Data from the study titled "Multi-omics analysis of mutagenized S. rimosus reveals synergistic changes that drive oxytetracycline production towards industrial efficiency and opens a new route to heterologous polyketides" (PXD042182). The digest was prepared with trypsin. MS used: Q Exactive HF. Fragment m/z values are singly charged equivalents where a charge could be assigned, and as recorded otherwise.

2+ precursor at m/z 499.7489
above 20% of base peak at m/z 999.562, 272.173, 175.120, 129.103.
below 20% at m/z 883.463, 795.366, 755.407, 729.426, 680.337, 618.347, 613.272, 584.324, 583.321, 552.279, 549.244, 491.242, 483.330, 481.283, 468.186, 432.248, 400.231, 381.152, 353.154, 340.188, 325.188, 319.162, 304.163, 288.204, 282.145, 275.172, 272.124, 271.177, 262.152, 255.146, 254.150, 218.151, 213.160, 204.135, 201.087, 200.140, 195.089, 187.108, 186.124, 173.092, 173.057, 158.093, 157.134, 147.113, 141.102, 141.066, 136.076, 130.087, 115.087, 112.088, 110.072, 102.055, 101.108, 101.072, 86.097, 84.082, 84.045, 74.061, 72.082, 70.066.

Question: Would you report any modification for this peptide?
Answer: No modifications to list.

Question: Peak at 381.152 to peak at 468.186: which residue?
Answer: The spacing of 87.034 matches serine (S), whose residue mass is 87.032.

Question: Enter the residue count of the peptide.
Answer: 10 residues in total.

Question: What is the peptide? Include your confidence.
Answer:
1. DGAHSVLDGK (prob. 0.99)

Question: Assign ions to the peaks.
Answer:
  72.08 imm V
  84.08 imm K-NH3
  86.10 imm L/I
  101.11 imm K
  110.07 imm H
  129.10 y1-H2O
  130.09 y1-NH3
  147.11 y1
  173.06 b2
  186.12 y2-H2O
  187.11 y2-NH3
  204.14 y2
  319.16 y3
  381.15 b4
  432.25 y4
  468.19 b5
  491.24 prec-NH3^2
  549.24 b6-H2O
  618.35 y6
  680.34 b7
  755.41 y7
  795.37 b8
  883.46 y9

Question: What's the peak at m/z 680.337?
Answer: The identity of the m/z 680.337 peak is b7: the first 7 residues (DGAHSVL), charge 1+.

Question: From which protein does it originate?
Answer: D-xylose-binding periplasmic protein (xylF1, A0ABY3YW77), residues 191 to 200.

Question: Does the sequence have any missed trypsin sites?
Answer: Missed sites: 0.